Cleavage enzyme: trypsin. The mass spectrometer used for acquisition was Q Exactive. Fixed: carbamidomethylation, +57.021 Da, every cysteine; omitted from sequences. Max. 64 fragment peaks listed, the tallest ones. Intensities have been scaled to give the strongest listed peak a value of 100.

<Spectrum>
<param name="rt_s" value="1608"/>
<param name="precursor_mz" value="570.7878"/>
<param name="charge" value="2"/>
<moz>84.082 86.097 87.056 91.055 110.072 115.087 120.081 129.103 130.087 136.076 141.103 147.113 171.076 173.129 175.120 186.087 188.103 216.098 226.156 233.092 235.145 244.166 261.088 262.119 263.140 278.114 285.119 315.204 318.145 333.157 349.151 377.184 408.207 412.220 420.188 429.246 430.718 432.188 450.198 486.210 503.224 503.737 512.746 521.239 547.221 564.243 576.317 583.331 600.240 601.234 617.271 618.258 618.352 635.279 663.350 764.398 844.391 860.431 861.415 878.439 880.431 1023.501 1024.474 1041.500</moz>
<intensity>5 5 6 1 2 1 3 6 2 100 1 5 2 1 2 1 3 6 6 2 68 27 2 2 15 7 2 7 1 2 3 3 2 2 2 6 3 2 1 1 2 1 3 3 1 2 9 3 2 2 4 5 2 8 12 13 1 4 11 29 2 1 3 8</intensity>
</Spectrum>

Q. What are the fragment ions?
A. 147.113 = y1 | 244.166 = y2 | 315.204 = y3 | 429.246 = y4 | 576.317 = y5 | 663.350 = y6 | 764.398 = y7 | 878.439 = y8 | 1041.500 = y9 | 263.140 = b2 | 377.184 = b3 | 129.103 = y1-H2O | 130.087 = y1-NH3 | 226.156 = y2-H2O | 412.220 = y4-NH3 | 860.431 = y8-H2O | 861.415 = y8-NH3 | 430.718 = y8-H2O++ | 1023.501 = y9-H2O | 1024.474 = y9-NH3 | 512.746 = y9-NH3++ | 235.145 = a2 | 186.087 = int NA | 188.103 = int NT-CO | 216.098 = int NT | 262.119 = int FN | 278.114 = int YN | 333.157 = int FNA | 349.151 = int SFN | 420.188 = int SFNA | 450.198 = int NTSF | 84.082 = Imm-K-NH3 | 87.056 = Imm-N | 120.081 = Imm-F | 136.076 = Imm-Y

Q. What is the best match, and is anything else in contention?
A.
1) VYNTSFNAPK (0.99)